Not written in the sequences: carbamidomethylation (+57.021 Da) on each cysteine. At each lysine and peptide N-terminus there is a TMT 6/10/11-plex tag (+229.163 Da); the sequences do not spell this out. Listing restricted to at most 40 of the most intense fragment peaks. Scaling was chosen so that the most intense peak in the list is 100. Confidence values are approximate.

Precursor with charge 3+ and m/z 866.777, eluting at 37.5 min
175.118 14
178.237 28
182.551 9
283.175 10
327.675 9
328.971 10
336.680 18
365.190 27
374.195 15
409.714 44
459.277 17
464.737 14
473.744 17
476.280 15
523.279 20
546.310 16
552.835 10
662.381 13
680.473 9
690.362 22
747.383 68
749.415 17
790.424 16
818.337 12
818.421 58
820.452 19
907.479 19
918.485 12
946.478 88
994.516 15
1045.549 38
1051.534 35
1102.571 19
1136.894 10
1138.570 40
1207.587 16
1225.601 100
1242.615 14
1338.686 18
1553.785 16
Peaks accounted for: 175.118 [y1 +R] | 476.280 [y4 +TVT] | 662.381 [y6 +SV] | 749.415 [y7 +S] | 820.452 [y8 +A] | 907.479 [y9 +S] | 994.516 [y10 +S] | 1051.534 [y11 +G] | 1138.570 [y12 +S] | 1225.601 [y13 +S] | 1338.686 [y14 +I] | 1553.785 [y17 +GGT] | 459.277 [b3 +ASA] | 546.310 [b4 +S] | 690.362 [b6 +GS] | 747.383 [b7 +G] | 818.421 [b8 +A] | 946.478 [b9 +Q] | 1045.549 [b10 +V] | 1102.571 [b11 +G] | 1207.587 [y13-H2O] | 790.424 [a8] | 918.485 [a9]
Peptide call: ASASGSGAQVGGTISSGSSASSVTVTR, 0.99
Theoretical neutral mass: 2597.3096 Da
Cleavages seen: 19 of 26
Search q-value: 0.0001
Protein match: Lamin A/C (LMNA, A0ABI7X8J7)
Taxon: Felis catus
Observed mass: 2597.309 Da

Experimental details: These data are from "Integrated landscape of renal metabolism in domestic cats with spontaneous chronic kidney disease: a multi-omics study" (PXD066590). Species sampled: Felis catus. Recorded for this sample: material: kidney medulla. Protein digestion was performed with trypsin. The instrument was Orbitrap Fusion Lumos.